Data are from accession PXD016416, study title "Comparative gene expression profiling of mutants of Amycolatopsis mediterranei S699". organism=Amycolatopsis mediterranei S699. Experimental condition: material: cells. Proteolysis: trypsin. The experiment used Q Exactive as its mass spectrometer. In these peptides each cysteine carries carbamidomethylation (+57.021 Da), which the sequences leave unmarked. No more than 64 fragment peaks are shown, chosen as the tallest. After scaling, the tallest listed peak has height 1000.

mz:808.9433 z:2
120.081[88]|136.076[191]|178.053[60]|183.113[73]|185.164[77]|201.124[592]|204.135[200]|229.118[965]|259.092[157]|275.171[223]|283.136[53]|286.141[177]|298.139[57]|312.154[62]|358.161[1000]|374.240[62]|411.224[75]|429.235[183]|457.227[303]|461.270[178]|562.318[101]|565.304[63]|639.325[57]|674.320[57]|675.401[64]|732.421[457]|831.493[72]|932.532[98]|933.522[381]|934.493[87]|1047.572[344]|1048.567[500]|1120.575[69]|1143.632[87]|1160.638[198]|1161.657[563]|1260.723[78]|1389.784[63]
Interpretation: VEEVLDTVGLTSVAGK [almost certain]
Modified residues: none | Mass error: +3.2 ppm | Intensity explained: 65% | Backbone bonds with an ion: 13 of 15 | Measured neutral mass: 1615.872 Da | Order taken from the database: V1-E2, G15-K16
Annotation: 358.161 [b3+]; 229.118 [b2+]; 201.124 [a2+]; 732.421 [y8+]; 1047.572 [y11+]; 457.227 [b4+]; 275.171 [y3+]; 204.135 [y2+]; 1160.638 [y12+]; 429.235 [a4+]; 461.270 [y5+]; 259.092 [int. EE]; 562.318 [y6+]; 932.532 [y10+]; 1143.632 [y12-NH3+]; 831.493 [y9+]; 675.401 [y7+]; 374.240 [y4+]